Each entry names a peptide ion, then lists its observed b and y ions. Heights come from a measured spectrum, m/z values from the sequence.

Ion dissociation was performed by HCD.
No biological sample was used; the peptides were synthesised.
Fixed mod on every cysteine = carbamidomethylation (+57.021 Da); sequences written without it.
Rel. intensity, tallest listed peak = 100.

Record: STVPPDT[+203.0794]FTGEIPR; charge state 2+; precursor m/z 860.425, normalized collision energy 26
189.087/2 <b2>
272.172/1 <y2>
716.851/100 <y11++>
766.386/1 <y12++>
1335.643/4 <y10>
1432.695/7 <y11>

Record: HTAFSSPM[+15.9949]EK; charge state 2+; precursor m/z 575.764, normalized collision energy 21
147.113/2 <y1>
239.114/80 <b2>
276.155/2 <y2>
310.151/13 <b3>
421.192/2 <y7++>
457.219/9 <b4>
507.234/2 <y9++>
520.244/7 <y4>
607.276/9 <y5>
631.283/3 <b6>
694.308/14 <y6>
841.376/23 <y7>
875.372/2 <b8>
912.413/100 <y8>
1004.414/7 <b9>
1013.461/37 <y9>

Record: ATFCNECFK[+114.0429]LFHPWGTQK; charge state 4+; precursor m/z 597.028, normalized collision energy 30
147.113/22 <y1>
173.092/52 <b2>
358.690/56 <y6++>
376.219/5 <y3>
427.219/11 <y7++>
433.241/13 <y4>
500.754/10 <y8++>
501.602/4 <y11+++>
554.945/10 <y12+++>
557.296/30 <y9++>
619.320/16 <y5>
635.974/6 <y14+++>
670.631/6 <b15+++>
678.365/44 <y10++>
689.317/61 <y15+++>
716.373/100 <y6>
738.340/58 <y16+++>
751.899/43 <y11++>
831.914/43 <y12++>
853.432/18 <y7>
896.435/37 <y13++>
953.457/68 <y14++>
1000.500/15 <y8>
1033.472/28 <y15++>
1113.584/10 <y9>

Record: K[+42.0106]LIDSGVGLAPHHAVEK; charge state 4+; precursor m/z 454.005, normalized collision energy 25
147.113/4 <y1>
276.155/2 <y2>
284.197/4 <b2>
353.530/5 <y10+++>
360.693/9 <y6++>
386.552/5 <y11+++>
397.281/2 <b3>
409.219/35 <y7++>
444.738/31 <y8++>
446.261/3 <y4>
501.280/7 <y9++>
512.308/4 <b4>
529.791/100 <y10++>
579.325/7 <y11++>
583.320/4 <y5>
599.340/2 <b5>
607.836/2 <y12++>
656.361/28 <b6>
720.379/3 <y6>
812.451/3 <b8>
817.432/11 <y7>
888.469/2 <y8>